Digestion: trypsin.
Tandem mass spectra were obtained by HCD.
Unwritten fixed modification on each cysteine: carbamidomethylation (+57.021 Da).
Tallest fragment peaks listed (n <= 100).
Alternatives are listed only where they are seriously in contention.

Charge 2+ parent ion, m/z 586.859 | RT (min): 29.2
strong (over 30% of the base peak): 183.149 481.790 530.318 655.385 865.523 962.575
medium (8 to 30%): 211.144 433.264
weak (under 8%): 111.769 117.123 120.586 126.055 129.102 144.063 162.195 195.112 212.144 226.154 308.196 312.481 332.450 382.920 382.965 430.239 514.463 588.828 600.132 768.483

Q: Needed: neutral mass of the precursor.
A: That works out to 1171.703 Da: (m/z − 1.00728) × 2.

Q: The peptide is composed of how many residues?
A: The peptide is 11 residues long.

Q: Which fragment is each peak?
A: 183.149 -> a2, 195.112 -> int PP, 211.144 -> b2, 226.154 -> int PK, 308.196 -> b3, 430.239 -> y4, 433.264 -> y8++, 481.790 -> y9++, 530.318 -> y10++, 655.385 -> y6, 865.523 -> y8, 962.575 -> y9

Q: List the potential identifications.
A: IPPPLPKPASR
Assignment confidence: confident
Next best: none

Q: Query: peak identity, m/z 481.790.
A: You are looking at y9++ at m/z 481.790, which corresponds to the last 9 residues (PPLPKPASR), charge 2+.